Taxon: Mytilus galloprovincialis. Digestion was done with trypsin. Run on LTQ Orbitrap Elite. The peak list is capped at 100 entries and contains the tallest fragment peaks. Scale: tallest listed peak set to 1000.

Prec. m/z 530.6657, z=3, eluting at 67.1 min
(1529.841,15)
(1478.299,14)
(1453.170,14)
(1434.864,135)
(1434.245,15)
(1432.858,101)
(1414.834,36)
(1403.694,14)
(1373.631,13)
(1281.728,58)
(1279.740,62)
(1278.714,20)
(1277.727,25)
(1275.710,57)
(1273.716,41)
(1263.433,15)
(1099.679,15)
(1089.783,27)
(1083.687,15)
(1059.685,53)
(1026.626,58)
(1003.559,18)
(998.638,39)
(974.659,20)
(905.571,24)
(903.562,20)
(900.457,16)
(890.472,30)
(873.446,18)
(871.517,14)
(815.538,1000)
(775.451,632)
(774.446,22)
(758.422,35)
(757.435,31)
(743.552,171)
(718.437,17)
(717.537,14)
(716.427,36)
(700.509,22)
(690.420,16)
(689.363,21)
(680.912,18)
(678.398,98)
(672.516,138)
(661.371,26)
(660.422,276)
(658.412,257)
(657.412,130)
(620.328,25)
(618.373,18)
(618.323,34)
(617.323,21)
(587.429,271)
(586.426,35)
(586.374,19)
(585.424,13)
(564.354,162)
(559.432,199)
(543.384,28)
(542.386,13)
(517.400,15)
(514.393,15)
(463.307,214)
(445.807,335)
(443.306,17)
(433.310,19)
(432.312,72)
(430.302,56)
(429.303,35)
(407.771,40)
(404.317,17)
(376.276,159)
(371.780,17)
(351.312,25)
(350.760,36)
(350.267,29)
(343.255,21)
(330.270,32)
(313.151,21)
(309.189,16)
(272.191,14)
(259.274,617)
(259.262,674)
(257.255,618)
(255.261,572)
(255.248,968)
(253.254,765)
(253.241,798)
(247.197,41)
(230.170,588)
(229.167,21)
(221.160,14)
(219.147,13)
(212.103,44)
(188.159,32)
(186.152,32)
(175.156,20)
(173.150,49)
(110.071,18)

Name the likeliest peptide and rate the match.
[+229.1629]-K[+229.1629]IDPNTSK[+229.1629]
Chance of being right: 99%

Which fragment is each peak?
{"815.54": "b(3)", "775.45": "y(5)", "230.17": "cleaved tag", "587.43": "b(1)", "463.31": "y(2)", "559.43": "a(1)", "564.35": "y(3)", "376.28": "y(1)", "672.52": "a(2)", "678.40": "y(4)", "1026.63": "b(5)", "998.64": "a(5)", "350.76": "b(2)^2", "758.42": "y(5)-NH3", "757.44": "y(5)-H2O", "890.47": "y(6)", "661.37": "y(4)-NH3", "700.51": "b(2)", "313.15": "internal PNT", "1003.56": "y(7)", "873.45": "y(6)-NH3"}

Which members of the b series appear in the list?
b1, b2, b3 and b5.